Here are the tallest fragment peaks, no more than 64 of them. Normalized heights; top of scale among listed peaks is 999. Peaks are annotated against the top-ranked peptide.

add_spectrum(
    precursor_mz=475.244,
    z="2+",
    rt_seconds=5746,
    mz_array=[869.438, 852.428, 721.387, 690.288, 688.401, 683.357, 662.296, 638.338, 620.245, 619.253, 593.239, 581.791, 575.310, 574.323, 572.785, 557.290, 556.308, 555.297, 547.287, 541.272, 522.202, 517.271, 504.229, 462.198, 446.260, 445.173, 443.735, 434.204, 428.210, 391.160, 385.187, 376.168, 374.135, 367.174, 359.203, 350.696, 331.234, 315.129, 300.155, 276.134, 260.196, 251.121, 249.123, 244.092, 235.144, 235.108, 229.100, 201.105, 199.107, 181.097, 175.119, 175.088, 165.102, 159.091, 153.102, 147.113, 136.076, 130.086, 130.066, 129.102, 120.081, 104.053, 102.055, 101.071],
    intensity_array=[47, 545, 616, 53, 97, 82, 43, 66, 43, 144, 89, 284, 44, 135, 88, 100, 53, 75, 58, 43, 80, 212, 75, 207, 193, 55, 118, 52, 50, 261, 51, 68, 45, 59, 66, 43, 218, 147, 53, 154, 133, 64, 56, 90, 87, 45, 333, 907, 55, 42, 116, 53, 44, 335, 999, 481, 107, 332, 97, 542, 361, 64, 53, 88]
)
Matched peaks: 201.105 a(2), 721.387 y(6), 852.428 y(7), 129.102 y(1)-18, 147.113 y(1), 120.081 immonium F, 229.100 b(2), 130.086 y(1)-17, 391.160 int. FQD, 331.234 y(3), 462.198 int. FQDA, 446.260 y(4), 276.134 int. FQ, 315.129 int. QDA, 619.253 b(5), 574.323 y(5), 260.196 y(2), 557.290 y(5)-17, 244.092 int. QD, 101.071 immonium Q, 522.202 int. MFQD, 504.229 b(4), 376.168 b(3), 104.053 immonium M, 556.308 y(5)-18, 690.288 b(6), 300.155 int. DAL, 428.210 int. QDAL, 662.296 a(6)
ID: PMFQDALK
Match confidence: 99%
Modifications: none
Formula: C43H68N10O12S
Matched intensity: 63%
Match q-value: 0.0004
Protein's organism: Cupriavidus metallidurans

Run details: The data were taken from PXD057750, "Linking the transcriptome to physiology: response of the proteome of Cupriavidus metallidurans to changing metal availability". Organism of origin: Cupriavidus metallidurans CH34. Recorded for this sample: medium: Tris-buffered mineral salt medium with sodium gluconate. enzyme=trypsin. The mass spectrometer used was Orbitrap Exploris 480, with HCD as the fragmentation method.